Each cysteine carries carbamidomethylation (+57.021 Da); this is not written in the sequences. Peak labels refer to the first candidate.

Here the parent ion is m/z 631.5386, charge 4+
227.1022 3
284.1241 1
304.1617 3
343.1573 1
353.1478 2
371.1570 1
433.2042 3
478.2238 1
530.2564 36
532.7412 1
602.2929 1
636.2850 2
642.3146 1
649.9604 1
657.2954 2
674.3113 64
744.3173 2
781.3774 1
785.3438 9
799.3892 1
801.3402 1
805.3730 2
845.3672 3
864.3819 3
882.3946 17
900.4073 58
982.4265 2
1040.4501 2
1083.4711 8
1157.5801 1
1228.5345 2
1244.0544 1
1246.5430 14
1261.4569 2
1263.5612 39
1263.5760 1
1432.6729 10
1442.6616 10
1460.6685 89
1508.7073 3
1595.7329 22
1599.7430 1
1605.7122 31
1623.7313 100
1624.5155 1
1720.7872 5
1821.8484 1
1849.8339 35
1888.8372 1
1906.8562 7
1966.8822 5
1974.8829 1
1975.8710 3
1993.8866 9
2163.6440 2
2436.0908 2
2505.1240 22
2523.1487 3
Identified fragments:
y2 304.16
y3 433.20
y4 530.26
y6 674.31
y8 900.41
b6 744.32
b7 845.37
b8 982.43
b9 1083.47
b10 1246.54
b11 1460.67
b12 1623.73
b13 1720.79
b14 1849.83
b15 1906.86
b15+++ 636.29
b16 1993.89
y7-H2O 785.34
y8-H2O 882.39
b10-H2O 1228.53
b11-H2O 1442.66
b12-H2O 1605.71
b15-H2O 1888.84
b16-H2O 1975.87
a11 1432.67
a12 1595.73
int. PE 227.10
int. PEG 284.12
int. PEGS 371.16
int. TYK(+86.04)Y 642.31
Proposed peptide: DDREDITHTYK(+86.04)YPEGSPEER - 0.90
PTMs: hydroxyisobutyrylation on K11
Molecular formula: C107H159N29O42
Theoretical neutral mass: 2522.1197 Da
Error: +2.2 ppm
Explained intensity: 84%
Backbone bonds with an ion: 13 of 19
Source protein: Protein-glutamine gamma-glutamyltransferase 2 (Tgm2, P21981)
Order taken from the database: D1-I6, E19-R20

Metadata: The sample was prepared from Mus musculus. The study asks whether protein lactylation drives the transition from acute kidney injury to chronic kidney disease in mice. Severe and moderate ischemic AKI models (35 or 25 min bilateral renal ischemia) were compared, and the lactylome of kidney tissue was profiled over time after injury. Sample details: material: kidney. Digestion protease: trypsin. Note that the instrument was timsTOF Pro. Fragment m/z values are singly charged equivalents where a charge could be assigned, and as recorded otherwise.